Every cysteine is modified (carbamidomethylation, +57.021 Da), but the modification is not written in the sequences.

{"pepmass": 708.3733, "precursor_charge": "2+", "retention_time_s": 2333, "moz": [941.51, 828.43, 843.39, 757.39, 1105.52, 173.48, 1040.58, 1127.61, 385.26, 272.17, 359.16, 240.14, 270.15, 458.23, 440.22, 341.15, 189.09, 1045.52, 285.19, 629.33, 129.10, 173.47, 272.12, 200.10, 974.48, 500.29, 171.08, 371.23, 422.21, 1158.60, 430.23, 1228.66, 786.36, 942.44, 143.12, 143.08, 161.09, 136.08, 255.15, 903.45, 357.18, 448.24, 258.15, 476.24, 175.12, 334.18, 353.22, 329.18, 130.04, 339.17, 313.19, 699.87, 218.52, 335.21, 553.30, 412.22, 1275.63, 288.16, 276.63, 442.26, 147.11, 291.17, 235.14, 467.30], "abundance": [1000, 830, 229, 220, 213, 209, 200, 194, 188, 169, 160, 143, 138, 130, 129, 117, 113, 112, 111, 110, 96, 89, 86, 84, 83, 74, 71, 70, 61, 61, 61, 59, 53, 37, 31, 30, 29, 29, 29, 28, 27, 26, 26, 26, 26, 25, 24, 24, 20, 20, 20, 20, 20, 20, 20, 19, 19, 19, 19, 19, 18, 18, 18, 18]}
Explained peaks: 129.10 y1-H2O; 147.11 y1; 240.14 b2-H2O; 258.15 b2; 353.22 b3-H2O; 371.23 b3; 442.26 b4; 699.87 p-NH3 2+; 757.39 y7-NH3; 903.45 y8; 974.48 y9; 1045.52 y10; 1158.60 y11
Ranking:
- EKIAAEEQAEAVK - 0.90
Explained intensity: 14%
Backbone bonds with an ion: 5 of 12
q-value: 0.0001
Order not shown by the fragments: E1-K2, E6-V12
Probable co-eluting peptide: TSTSVIAQEDLPR [z=2] - 175.12 y1; 189.09 b2; 272.17 y2; 385.26 y3; 476.24 b5; 500.29 y4; 629.33 y5; 828.43 y7; 941.51 y8; 1040.58 y9; 1127.61 y10; 1228.66 y11

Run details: Species: Nitratidesulfovibrio vulgaris str. Hildenborough. Sample conditions: strain: Hildenborough DSM 644; material: whole cell pellet; treatment: no sulfamethoxazole; dose: 0 µM; medium: hydrogen, acetate, sulfate; time: day 31, late stationary phase; extract: tryptic digest of crude extract. The proteins had been digested by trypsin. The spectra come from Orbitrap Fusion, and fragmentation was by HCD.